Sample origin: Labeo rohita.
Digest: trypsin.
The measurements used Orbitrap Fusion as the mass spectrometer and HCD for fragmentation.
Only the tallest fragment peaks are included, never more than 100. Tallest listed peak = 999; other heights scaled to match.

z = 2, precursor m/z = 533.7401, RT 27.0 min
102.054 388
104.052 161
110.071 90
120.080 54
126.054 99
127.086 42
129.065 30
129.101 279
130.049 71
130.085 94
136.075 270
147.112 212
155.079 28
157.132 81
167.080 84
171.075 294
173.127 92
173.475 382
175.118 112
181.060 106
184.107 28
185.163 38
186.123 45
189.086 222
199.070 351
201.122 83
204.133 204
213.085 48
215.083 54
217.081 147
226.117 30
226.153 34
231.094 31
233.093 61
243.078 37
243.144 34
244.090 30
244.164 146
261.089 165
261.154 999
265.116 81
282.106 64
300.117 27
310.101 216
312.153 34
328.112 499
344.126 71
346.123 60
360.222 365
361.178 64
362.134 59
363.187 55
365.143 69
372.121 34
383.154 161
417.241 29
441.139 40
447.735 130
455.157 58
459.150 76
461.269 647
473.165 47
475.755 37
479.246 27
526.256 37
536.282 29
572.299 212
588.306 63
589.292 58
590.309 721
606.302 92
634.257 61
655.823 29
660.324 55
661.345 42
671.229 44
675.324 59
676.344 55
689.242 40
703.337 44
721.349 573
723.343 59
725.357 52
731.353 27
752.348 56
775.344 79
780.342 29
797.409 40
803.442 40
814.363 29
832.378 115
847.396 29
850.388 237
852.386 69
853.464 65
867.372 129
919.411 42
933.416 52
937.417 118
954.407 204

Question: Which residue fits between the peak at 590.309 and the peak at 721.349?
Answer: The match is methionine (M): gap 131.040, residue mass 131.040.

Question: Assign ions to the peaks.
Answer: 147.112 is y1+ +K | 204.133 is y2+ +G | 261.154 is y3+ +G | 360.222 is y4+ +V | 461.269 is y5+ +T | 590.309 is y6+ +E | 721.349 is y7+ +M | 361.178 is y7++ | 850.388 is y8+ +E | 937.417 is y9+ +S | 217.081 is b2+ +ES | 346.123 is b3+ +E | 129.101 is y1-H2O+ | 130.085 is y1-NH3+ | 186.123 is y2-H2O+ | 243.144 is y3-H2O+ | 572.299 is y6-H2O+ | 703.337 is y7-H2O+ | 832.378 is y8-H2O+ | 919.411 is y9-H2O+ | 199.070 is b2-H2O+ | 328.112 is b3-H2O+ | 459.150 is b4-H2O+ | 689.242 is b6-H2O+ | 102.054 is a1+ | 189.086 is a2+ | 213.085 is int. ET-H2O | 231.094 is int. ET | 233.093 is int. EM-CO | 243.078 is int. EM-H2O | 261.089 is int. EM | 344.126 is int. MET-H2O | 362.134 is int. MET | 104.052 is Imm-M

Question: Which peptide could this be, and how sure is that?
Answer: ESEMETVGGK (0.99)
Probably mixed in: ISDGYDQAAK, 2+, precursor 534.25. Ions: 201.122 is b2+ | 417.241 is y4+ | 752.348 is y7+ | 867.372 is y8+ | 954.407 is y9+